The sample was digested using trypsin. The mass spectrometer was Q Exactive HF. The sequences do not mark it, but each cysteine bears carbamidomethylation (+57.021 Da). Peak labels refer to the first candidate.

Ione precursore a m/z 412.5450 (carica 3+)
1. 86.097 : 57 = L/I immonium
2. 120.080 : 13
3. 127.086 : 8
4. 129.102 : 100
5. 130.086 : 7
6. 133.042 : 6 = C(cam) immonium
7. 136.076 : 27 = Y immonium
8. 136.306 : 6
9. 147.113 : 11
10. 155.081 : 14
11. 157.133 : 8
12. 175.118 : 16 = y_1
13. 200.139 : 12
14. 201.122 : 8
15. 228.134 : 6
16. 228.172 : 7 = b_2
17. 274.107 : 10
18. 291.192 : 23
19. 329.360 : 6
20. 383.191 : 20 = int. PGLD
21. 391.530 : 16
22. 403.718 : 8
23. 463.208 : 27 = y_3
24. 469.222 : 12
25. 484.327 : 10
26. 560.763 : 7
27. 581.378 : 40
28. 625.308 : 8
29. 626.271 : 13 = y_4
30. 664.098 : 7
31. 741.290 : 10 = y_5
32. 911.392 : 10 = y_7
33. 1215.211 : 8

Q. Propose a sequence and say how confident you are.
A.
1. VKPGLDYCQR [0.99]

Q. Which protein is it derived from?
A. Acetyl-S-AcpK beta-ketothioester polyketide intermediate transferase (BATR1942_06380, A0ABM5LWW8), residues 284 to 293.

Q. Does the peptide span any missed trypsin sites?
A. Count: 0.

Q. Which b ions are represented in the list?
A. b2.

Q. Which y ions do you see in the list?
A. y1, y3, y4, y5 and y7.